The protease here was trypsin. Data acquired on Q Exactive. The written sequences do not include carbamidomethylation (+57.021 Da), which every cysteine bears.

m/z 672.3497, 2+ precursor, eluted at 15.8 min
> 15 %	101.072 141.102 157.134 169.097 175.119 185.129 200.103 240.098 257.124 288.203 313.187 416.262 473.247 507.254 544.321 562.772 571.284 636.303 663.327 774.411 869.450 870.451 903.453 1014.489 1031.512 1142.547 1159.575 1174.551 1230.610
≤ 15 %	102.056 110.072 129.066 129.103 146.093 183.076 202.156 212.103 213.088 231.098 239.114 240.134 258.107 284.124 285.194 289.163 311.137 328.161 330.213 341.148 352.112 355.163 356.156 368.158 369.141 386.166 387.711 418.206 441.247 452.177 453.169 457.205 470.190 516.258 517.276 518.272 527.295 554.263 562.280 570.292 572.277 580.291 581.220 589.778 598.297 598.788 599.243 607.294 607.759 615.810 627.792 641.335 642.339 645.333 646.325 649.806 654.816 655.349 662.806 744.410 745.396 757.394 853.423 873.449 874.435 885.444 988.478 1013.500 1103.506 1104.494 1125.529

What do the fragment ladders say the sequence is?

From precursor m/z 672.3497 and charge 2+, the neutral mass comes to 1342.685 Da.

y ions: C-terminus first, starting mass water plus a proton (19.018):
y1 175.119: +156.101 = R
y2 288.203: +113.084 = L/I
y3 416.262: +128.059 = Q
y4 544.321: +128.059 = Q
y6 774.411: +230.090 = a gap consistent with E + T, or M + V
y7 903.453: +129.042 = E
y8 1031.512: +128.059 = Q
y9 1159.575: +128.063 = Q
y10 1230.610: +71.035 = A
MH+ minus the last y ion: 113.08 = L/I

Series: b; read from: N-terminus; start: a proton (1.007):
b2 185.129: +184.122 = a gap consistent with A + L/I
b3 313.187: +128.058 = Q
b4 441.247: +128.060 = Q
b5 570.292: +129.045 = E

These singly charged ions give only part of the sequence: LAQQE<gap 230.090>QQLR. L stands for leucine or isoleucine, which have the same mass.

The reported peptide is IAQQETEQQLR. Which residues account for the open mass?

230.090 = TE (calculated 230.090)
Peptide mass: 1342.684 Da (calculated).

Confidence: very high, 99%
Annotation: y8 at 1031.51, y7 at 903.45, y9-H2O++ at 571.28, y6 at 774.41, imm. Q at 101.07, y1 at 175.12, b2 at 185.13, y4 at 544.32, a2 at 157.13, b3 at 313.19, int QE-H2O at 240.10, int AQ at 200.10, y3 at 416.26, y8-NH3 at 1014.49, y9-NH3 at 1142.55, y2 at 288.20, y9 at 1159.58, int QQ at 257.12, y10 at 1230.61, y8-H2O++ at 507.25, y7-H2O at 885.44, y8-H2O at 1013.50, b4 at 441.25, int AQQ at 328.16, y9++ at 580.29, y10-NH3++ at 607.29, int QE at 258.11, int AQQE at 457.21, y4-NH3 at 527.30, y8++ at 516.26, int QQE at 386.17, b5 at 570.29, y10++ at 615.81, int QQE-H2O at 368.16, y5-H2O at 655.35, int ET-H2O at 213.09, a3 at 285.19, imm. E at 102.06, int ET at 231.10, y6++ at 387.71
Probable second peptide in the scan: APADNEVQVENR [z=2] - b2 at 169.10, b3 at 240.13, y2 at 289.16, b4 at 355.16, y3 at 418.21, y4 at 517.28, y5 at 645.33, y6 at 744.41, y7 at 873.45